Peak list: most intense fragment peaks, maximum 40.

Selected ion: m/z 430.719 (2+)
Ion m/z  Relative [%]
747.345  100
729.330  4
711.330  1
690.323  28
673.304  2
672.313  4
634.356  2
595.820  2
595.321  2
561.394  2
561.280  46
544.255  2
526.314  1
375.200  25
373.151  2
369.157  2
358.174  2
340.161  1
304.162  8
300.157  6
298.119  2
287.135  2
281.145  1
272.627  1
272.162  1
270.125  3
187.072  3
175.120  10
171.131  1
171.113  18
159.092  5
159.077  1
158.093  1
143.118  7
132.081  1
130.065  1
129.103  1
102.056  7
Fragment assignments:
mz,ion
175.12,y1
304.16,y2
375.20,y3
561.28,y4
281.15,y4(2+)
690.32,y5
747.35,y6
171.11,b2
300.16,b3
158.09,y1-17
287.14,y2-17
358.17,y3-17
544.26,y4-17
672.31,y5-18
729.33,y6-18
143.12,a2
272.16,a3
159.08,internal-GE-28
187.07,internal-GE
373.15,internal-GEW
102.06,immonium E
159.09,immonium W
Putative peptide: LGEWAER
ID confidence: 99%
Also possible: none
Modified residues: none
Theoretical neutral mass: 859.4188 Da
Share of listed intensity explained: 92%
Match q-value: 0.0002
Protein's organism: Nitratidesulfovibrio vulgaris
Measured neutral mass: 859.423 Da
Residues whose order the peaks leave open: none

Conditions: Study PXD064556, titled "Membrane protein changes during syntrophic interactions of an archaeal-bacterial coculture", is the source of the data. Species in the dataset: Nitratidesulfovibrio vulgaris str. Hildenborough and Methanococcus maripaludis S2. Sample conditions: material: whole cells; medium: CCMA medium, anaerobic, 37 °C; time: stationary phase. Protease for the digest: trypsin. The fragmentation method was HCD, and the measurements were made on Orbitrap Exploris 480.